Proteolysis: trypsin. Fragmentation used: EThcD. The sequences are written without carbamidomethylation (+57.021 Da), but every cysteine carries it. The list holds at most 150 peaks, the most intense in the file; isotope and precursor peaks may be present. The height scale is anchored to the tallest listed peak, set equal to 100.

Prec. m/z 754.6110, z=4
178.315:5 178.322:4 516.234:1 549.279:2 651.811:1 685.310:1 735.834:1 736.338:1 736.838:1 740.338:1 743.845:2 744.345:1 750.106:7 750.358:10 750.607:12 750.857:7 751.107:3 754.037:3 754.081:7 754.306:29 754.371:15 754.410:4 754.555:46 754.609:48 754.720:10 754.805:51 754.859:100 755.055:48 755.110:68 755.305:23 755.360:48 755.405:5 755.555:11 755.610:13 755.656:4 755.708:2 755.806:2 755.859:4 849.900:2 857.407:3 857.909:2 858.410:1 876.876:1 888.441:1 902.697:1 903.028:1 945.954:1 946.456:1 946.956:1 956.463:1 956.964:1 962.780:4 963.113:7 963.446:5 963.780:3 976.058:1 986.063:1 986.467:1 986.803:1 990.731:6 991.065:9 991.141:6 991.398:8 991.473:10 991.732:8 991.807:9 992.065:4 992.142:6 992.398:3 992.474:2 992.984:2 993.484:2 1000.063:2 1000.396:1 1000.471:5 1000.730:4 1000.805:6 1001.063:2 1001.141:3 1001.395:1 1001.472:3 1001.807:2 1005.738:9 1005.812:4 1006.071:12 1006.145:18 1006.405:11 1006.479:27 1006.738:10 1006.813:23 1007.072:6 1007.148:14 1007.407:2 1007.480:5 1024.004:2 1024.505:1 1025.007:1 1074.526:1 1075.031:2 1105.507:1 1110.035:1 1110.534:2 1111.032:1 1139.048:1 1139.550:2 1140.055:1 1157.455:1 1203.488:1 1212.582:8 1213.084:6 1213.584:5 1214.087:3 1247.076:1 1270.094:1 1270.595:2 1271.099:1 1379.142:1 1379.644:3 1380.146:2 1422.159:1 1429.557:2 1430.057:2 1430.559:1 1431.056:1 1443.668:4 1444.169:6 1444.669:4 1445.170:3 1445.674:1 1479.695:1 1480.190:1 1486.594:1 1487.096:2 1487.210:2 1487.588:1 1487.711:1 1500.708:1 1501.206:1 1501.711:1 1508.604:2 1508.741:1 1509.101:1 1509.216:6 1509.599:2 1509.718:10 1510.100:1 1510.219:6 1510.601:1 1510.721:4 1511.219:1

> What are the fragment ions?
y12^2: 743.845
y14^2 +NI: 857.407
y19^2: 1110.035
z6: 740.338
z11^2: 685.310
z12^2 +T: 735.834
z16^2: 956.463
b9^2: 516.234
b12^2 +GTI: 651.811
c10: 1105.507
c16^2: 888.441
c17^2 +D: 945.954
c18^2 +R: 1024.004
c19^2 +T: 1074.526
c20^2 +E: 1139.048
c21^2 +F: 1212.582
c22^2 +D: 1270.094
c24^2 +AF: 1379.142
c25^2 +E: 1443.668
c25^3: 962.780
precursor-H2O^4: 750.106
precursor-NH3^4: 750.358
precursor^4: 754.609
precursor^3: 1005.812
z12^2 M+1: 736.338
z12^2 M+2: 736.838
y12^2 M+1: 744.345
precursor-NH3^4 M+1: 750.607
precursor-NH3^4 M+2: 750.857
precursor-NH3^4 M+3: 751.107
precursor^4 M+1: 754.859
precursor^4 M+2: 755.110
precursor^4 M+3: 755.360
y14^2 M+1: 857.909
y14^2 M+2: 858.410
c17^2 M+1: 946.456
c17^2 M+2: 946.956
z16^2 M+1: 956.964
c25^3 M+1: 963.113
c25^3 M+2: 963.446
c25^3 M+3: 963.780
c18^2 M+1: 1024.505
c18^2 M+2: 1025.007
c19^2 M+1: 1075.031
y19^2 M+1: 1110.534
y19^2 M+2: 1111.032
c20^2 M+1: 1139.550
c20^2 M+2: 1140.055
c21^2 M+1: 1213.084
c21^2 M+2: 1213.584
c21^2 M+3: 1214.087
c22^2 M+1: 1270.595
c22^2 M+2: 1271.099
c24^2 M+1: 1379.644
c24^2 M+2: 1380.146
c25^2 M+1: 1444.169
c25^2 M+2: 1444.669
c25^2 M+3: 1445.170

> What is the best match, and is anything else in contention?
  LEQHMASYAGTINITQDRTEFDAFEK (99%)

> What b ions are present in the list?
b9 and b12.

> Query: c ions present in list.
c10, c16, c17, c18, c19, c20, c21, c22, c24 and c25.

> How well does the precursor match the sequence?
Since the calculated m/z is 754.6093, the error works out to +2.3 ppm.